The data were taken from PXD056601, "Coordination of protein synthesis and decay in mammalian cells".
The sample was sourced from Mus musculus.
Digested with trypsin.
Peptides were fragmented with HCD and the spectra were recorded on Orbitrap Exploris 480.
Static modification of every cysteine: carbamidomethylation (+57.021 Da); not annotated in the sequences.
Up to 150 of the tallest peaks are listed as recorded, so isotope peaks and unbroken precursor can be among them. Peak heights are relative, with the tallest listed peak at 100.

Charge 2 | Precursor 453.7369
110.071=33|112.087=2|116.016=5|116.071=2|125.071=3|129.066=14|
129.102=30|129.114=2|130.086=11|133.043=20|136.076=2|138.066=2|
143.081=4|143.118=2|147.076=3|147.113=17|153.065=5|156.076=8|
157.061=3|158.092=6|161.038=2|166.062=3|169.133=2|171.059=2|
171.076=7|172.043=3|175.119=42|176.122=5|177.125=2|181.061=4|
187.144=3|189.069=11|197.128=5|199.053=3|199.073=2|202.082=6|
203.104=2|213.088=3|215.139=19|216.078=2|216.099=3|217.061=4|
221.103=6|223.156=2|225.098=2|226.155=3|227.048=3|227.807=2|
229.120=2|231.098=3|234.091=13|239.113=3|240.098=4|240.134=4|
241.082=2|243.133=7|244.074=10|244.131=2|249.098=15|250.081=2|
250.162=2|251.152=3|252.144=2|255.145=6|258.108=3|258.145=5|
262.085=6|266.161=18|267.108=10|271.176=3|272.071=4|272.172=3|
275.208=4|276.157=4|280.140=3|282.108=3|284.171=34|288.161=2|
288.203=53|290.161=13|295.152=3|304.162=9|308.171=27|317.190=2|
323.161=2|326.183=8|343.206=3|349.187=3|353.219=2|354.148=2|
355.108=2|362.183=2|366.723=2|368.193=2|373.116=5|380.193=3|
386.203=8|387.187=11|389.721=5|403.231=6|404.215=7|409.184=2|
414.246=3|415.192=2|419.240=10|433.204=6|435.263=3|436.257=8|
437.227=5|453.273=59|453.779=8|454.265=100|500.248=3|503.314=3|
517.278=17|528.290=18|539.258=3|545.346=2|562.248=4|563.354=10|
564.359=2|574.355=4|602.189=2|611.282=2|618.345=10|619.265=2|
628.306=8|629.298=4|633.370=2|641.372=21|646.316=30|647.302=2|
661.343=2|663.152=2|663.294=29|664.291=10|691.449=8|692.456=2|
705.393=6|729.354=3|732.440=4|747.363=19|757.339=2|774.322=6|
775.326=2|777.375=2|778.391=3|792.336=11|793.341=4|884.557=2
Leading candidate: SNMALDKK (0.80)
Neutral mass: 905.459 Da
Marked peaks: y1-H2O+ (129.102) | y1-NH3+ (130.086) | y1+ (147.113) | b2+ (202.082) | y2+ (275.208) | y4+ (503.314) | y5+ (574.355) | y6+ (705.393)